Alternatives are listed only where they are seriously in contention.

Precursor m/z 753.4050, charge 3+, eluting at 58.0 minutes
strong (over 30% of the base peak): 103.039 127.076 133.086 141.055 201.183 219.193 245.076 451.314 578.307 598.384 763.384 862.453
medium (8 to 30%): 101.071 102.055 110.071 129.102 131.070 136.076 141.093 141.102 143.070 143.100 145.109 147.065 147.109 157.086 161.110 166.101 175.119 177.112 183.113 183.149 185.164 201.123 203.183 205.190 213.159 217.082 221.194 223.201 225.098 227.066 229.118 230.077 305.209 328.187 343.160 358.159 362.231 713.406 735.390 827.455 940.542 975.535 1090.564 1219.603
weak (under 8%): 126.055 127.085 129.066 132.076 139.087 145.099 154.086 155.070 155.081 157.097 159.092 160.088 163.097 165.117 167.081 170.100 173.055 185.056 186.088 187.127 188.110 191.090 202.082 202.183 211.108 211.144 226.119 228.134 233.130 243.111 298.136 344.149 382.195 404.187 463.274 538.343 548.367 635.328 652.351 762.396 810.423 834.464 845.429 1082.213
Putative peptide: [+304.2054]-GTDGQVIDEVINDFK[+304.2054]
Reliability: confident, 99%
Elemental formula: C85[13C]14H160N24[15N]2O33; Mass error: -5.3 ppm; Intensity explained: 37%; Cleavages seen: 14 of 14; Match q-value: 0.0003; Order not shown by the fragments: none
Peak labels:
101.071,imm. Q
102.055,imm. E
305.209,cleaved tag
328.187,int VID
343.160,int IND
358.159,int IDE
362.231,b1
451.314,y1
463.274,b2
578.307,b3
598.384,y2
635.328,b4
713.406,y3
735.390,a5
763.384,b5
810.423,y4-NH3
827.455,y4
845.429,b6-NH3
862.453,b6
940.542,y5
975.535,b7
1090.564,b8
1219.603,b9

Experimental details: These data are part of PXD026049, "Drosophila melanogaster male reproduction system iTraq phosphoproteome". Origin (species): Drosophila melanogaster. The study asks how Wolbachia (wMel) infection changes the phosphoproteome of the male reproductive system of Drosophila melanogaster, in relation to spermatogenesis. Male reproductive systems from Wolbachia-infected flies and uninfected (Wolbachia-free) flies were compared in three biological replicates each using iTRAQ labelling and phosphopeptide enrichment. Recorded for this sample: material: male reproductive system (testis, accessory gland, ejaculatory duct, ejaculatory bulb); extract: TiO2 phosphopeptide enrichment; mixed conditions: Wolbachia wMel-infected and uninfected males, 3 replicates each. Digestion: trypsin. Note that the data were acquired on Q Exactive HF with HCD fragmentation.